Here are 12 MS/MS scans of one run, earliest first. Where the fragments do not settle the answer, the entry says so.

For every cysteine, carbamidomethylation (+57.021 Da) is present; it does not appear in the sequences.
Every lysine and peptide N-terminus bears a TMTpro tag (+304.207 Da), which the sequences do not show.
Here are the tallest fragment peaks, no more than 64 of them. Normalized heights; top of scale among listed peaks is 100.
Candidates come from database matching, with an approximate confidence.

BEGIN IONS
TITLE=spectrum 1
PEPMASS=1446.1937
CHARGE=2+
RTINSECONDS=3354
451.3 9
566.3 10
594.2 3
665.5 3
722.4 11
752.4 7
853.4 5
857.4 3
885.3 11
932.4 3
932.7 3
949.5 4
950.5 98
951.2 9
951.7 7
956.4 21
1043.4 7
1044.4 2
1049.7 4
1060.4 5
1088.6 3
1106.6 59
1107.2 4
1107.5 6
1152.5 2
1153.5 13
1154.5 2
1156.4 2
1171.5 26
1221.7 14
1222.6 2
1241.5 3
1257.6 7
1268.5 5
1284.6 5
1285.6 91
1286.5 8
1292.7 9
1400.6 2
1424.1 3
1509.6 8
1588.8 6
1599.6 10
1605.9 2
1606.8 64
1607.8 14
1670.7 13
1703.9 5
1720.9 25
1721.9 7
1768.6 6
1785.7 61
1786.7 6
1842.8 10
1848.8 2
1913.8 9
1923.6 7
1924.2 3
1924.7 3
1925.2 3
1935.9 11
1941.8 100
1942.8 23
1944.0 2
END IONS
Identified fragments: none
What it could be: unassigned
Neutral mass: 2890.373 Da

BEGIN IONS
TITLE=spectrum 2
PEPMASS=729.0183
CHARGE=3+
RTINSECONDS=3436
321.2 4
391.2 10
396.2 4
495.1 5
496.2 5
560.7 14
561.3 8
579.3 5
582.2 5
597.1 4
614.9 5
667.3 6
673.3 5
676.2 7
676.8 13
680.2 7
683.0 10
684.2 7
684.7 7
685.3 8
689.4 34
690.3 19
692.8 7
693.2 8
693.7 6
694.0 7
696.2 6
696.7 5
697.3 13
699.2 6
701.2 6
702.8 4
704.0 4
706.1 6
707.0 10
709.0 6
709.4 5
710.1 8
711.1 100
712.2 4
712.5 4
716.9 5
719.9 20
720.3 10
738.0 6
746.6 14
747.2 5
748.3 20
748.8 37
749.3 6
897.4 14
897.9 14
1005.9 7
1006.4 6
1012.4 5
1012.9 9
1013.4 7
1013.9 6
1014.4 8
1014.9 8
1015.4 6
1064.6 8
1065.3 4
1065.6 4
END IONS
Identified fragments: none
What it could be: no confident match
Neutral mass: 2184.033 Da

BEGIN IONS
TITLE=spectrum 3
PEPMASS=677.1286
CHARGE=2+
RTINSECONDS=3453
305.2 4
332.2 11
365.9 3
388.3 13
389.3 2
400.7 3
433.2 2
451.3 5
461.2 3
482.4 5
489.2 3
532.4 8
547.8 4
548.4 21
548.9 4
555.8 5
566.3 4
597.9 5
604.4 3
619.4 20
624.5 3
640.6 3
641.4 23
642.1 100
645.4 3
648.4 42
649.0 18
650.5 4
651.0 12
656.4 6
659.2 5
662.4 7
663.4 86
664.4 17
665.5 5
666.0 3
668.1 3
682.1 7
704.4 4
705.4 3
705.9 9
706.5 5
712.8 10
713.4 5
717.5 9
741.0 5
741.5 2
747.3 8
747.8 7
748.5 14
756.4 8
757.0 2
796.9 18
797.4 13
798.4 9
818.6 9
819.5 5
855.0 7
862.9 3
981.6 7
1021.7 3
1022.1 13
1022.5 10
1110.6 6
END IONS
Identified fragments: none
What it could be: unassigned
Neutral mass: 1352.243 Da

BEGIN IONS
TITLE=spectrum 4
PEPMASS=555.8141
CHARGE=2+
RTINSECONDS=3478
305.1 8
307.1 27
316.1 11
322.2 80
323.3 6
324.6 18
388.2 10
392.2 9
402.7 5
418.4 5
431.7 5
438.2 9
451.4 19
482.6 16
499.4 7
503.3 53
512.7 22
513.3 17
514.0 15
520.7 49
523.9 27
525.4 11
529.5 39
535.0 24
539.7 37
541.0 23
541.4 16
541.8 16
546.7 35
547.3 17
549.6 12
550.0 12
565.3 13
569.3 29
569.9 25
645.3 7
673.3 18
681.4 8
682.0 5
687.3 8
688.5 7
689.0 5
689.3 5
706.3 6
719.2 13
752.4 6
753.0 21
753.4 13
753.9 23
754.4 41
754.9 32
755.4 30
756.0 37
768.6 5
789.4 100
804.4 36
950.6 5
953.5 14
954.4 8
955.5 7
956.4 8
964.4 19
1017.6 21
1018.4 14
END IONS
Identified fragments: none
What it could be: unknown
Neutral mass: 1109.614 Da

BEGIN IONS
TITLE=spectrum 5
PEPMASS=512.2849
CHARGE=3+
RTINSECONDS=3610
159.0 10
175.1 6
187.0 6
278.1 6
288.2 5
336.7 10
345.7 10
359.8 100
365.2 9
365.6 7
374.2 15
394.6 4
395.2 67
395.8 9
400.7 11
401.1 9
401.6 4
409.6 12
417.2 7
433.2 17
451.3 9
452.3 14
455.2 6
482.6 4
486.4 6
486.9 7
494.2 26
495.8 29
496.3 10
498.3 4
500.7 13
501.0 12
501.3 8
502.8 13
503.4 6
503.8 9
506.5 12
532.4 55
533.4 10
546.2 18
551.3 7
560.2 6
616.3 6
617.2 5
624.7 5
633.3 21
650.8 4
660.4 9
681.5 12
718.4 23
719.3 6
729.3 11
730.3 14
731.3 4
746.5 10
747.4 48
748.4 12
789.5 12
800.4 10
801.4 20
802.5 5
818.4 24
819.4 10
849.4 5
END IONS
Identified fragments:
175.1  y1+
359.8  y6++
409.6  y7++ or b6++
417.2  y3+
433.2  a2+
494.2  y9++
506.5  parent-H2O+++
546.2  y4+
616.3  b10++
718.4  b5+ or y6+
What it could be:
* GVSGLVGDELER - possible, 45%
* another sequence or form - possible, 55%
Neutral mass: 1533.833 Da

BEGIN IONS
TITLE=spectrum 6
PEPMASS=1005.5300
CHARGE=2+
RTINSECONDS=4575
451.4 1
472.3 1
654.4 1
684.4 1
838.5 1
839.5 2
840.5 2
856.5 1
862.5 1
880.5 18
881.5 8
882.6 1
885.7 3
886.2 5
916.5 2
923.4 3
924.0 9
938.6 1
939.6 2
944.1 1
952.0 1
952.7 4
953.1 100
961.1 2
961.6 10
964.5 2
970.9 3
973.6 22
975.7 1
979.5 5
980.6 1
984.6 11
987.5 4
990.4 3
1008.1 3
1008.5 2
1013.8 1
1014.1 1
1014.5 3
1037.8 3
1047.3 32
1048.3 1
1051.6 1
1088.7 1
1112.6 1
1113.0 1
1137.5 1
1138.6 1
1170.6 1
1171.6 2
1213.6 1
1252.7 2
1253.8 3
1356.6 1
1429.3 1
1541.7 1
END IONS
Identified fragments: none
What it could be: no reliable match
Neutral mass: 2009.045 Da

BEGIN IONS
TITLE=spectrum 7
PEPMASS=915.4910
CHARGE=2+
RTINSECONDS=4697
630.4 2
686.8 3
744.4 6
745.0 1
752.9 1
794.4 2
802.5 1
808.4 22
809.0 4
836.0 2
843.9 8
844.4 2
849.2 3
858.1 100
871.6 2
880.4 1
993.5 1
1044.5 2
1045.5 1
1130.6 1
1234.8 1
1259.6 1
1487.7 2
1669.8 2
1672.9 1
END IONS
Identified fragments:
744.4  b5+
What it could be:
* VATPAEM(ox)CQAK - unlikely, 35%
* another sequence or form - likely, 65%
Neutral mass: 1828.967 Da

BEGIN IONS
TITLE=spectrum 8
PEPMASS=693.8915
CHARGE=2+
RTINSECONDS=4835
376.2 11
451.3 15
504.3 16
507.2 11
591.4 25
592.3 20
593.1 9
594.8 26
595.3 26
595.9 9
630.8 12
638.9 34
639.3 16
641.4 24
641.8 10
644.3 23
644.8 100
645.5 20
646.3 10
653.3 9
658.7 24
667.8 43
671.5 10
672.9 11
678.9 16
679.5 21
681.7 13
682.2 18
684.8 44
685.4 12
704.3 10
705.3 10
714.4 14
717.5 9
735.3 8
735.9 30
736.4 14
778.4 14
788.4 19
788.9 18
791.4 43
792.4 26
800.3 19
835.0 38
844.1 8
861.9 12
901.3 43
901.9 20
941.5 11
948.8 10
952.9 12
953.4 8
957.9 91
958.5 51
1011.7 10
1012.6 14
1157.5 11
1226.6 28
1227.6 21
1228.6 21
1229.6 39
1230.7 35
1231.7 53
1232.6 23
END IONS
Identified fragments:
376.2  b1+
507.2  b2+
591.4  y5-H2O+
684.8  parent-H2O++
778.4  b5+
941.5  b6+
1011.7  y9+
1012.6  b7+
What it could be:
* AMSALYALSR - likely, 65%
* another sequence or form - unlikely, 35%
Neutral mass: 1385.768 Da

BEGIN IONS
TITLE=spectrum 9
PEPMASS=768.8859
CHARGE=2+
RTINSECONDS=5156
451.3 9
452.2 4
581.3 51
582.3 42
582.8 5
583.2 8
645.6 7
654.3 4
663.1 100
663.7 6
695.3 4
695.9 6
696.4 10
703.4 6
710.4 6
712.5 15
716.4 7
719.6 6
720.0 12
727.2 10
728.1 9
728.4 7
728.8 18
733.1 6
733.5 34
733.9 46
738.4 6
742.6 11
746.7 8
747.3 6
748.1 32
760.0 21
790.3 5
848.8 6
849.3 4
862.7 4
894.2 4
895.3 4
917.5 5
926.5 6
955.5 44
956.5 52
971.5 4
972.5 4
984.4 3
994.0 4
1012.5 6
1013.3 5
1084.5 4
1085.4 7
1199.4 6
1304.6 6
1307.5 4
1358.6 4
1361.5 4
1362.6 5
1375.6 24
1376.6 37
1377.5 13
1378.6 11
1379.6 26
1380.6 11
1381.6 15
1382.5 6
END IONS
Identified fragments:
581.3  b2+
695.3  b3+
728.4  y7-NH3+
760.0  parent-H2O++
956.5  y9+
1085.4  y10+
1362.6  b10+
What it could be:
* M(ox)ENPDSAPSIR - unlikely, 25%
* FTTWDGWYR isolated at M+1 - unlikely, 15%
* another sequence or form - possible, 60%
Different peptides fit this precursor.
Neutral mass: 1535.757 Da

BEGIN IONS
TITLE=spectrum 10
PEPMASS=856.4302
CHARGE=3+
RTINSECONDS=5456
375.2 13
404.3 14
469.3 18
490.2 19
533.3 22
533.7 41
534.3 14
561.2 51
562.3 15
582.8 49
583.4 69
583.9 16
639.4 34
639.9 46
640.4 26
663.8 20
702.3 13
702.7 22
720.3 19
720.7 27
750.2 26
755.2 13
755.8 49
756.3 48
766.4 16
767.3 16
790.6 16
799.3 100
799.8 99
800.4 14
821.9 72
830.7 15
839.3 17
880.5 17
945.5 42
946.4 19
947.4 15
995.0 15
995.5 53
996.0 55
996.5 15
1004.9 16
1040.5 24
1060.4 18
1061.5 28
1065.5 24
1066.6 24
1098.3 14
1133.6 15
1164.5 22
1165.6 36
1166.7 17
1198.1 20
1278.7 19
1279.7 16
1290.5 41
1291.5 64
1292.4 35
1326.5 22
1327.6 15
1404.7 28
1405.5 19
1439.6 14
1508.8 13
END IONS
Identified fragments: none
What it could be: unassigned
Neutral mass: 2566.269 Da

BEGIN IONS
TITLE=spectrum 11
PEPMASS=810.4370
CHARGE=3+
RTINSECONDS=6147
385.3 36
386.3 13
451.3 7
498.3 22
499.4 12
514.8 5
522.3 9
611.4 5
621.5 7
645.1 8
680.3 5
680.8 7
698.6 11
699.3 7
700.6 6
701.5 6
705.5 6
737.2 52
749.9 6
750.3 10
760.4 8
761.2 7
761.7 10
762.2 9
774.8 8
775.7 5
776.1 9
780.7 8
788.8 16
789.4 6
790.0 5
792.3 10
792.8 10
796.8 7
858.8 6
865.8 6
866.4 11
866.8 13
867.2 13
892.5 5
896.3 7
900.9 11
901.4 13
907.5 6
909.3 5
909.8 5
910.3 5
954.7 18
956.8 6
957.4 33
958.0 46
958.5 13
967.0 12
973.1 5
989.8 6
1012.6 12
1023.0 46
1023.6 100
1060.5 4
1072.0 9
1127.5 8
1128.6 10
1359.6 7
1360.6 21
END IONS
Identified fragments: none
What it could be: unassigned
Neutral mass: 2428.289 Da

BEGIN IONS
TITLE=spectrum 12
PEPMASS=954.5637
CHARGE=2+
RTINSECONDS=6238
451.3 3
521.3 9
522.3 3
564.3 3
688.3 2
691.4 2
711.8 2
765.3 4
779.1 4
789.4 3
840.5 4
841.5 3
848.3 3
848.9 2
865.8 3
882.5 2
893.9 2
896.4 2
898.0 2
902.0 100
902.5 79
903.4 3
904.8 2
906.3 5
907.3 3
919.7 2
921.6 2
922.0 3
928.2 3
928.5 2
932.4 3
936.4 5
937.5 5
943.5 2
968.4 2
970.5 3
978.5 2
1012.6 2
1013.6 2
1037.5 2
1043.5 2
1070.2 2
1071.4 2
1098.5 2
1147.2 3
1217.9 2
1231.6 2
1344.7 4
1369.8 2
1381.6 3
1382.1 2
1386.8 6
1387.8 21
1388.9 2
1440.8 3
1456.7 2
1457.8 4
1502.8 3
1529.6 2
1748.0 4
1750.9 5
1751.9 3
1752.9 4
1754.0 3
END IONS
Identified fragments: none
What it could be: unknown
Neutral mass: 1907.113 Da

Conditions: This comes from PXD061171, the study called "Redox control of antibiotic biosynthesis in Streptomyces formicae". The sample analysed here came from Streptomyces formicae. Recorded for this sample: material: whole-cell biomass; medium: SFM agar; time: 5 days growth. enzyme=trypsin. Mass spectrometer Orbitrap Eclipse, fragmentation CID. Low-resolution MS/MS; allow 0.5 m/z on fragment masses.